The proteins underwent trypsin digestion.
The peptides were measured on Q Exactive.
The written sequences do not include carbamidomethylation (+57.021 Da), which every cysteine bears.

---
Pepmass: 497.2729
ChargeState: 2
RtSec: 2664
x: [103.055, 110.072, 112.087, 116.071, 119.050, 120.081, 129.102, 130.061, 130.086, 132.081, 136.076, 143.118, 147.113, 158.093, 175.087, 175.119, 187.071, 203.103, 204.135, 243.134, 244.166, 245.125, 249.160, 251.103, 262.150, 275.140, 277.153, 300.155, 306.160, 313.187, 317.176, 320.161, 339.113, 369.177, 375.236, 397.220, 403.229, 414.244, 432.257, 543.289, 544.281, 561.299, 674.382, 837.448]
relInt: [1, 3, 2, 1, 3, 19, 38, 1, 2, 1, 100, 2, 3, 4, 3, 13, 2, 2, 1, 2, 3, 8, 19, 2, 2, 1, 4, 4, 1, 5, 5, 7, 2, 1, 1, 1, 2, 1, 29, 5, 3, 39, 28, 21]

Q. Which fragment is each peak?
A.
m/z 175.119: y1
m/z 262.150: y2
m/z 375.236: y3
m/z 432.257: y4
m/z 561.299: y5
m/z 674.382: y6
m/z 837.448: y7
m/z 320.161: b3
m/z 158.093: y1-NH3
m/z 245.125: y2-NH3
m/z 414.244: y4-H2O
m/z 543.289: y5-H2O
m/z 544.281: b5-H2O
m/z 129.102: a2
m/z 187.071: internal EG
m/z 243.134: internal LE
m/z 249.160: internal YL-CO
m/z 277.153: internal YL
m/z 300.155: internal LEG
m/z 112.087: immonium R-NH3
m/z 136.076: immonium Y

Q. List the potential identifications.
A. GVYLEGLSR
Assignment confidence: 0.99
Next best: none in contention

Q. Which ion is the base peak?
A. What appears at m/z 136.076 is immonium Y, namely the immonium ion of tyrosine.

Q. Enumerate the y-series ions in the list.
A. y1, y2, y3, y4, y5, y6 and y7.